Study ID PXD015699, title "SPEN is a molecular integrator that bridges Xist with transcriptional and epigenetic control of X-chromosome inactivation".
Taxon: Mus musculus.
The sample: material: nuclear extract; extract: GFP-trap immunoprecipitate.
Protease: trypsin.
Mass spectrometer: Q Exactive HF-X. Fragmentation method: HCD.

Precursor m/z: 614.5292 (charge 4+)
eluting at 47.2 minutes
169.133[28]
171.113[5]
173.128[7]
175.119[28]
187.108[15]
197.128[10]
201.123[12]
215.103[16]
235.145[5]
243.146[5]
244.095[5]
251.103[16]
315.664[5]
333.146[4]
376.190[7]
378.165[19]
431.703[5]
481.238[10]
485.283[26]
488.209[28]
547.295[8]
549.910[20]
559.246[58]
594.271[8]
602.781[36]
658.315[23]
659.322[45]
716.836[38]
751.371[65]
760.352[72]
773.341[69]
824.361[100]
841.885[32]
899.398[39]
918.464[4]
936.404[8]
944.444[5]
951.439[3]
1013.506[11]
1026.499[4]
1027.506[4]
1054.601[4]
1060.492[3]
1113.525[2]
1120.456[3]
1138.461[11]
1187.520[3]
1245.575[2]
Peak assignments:
175.12 y1
547.30 y4
431.70 y7 2+
481.24 y8 2+
602.78 y10 2+
659.32 y11 2+
716.84 y12 2+
760.35 y13 2+
841.89 y14 2+
899.40 y15 2+
488.21 b4
559.25 b5
658.32 b6
773.34 b7
936.40 b8
1138.46 b10
944.44 y8-NH3
1187.52 y10-NH3
594.27 y10-NH3 2+
378.17 b7-H2O 2+
1120.46 b10-H2O
824.36 b15-NH3 2+
171.11 internal AV
187.11 internal VD-CO
215.10 internal VD
244.10 internal NE
251.10 internal YS
Suggested sequence: SREDAVDYSDINEVAEDESRR [0.99]
Molecular formula: C98H155N31O43
Share of listed intensity explained: 75%
Cleavages seen: 12 of 20
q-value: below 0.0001
Protein match: Transcription initiation factor TFIID subunit 1 (Taf1, Q80UV9)
Protein positions: 103-123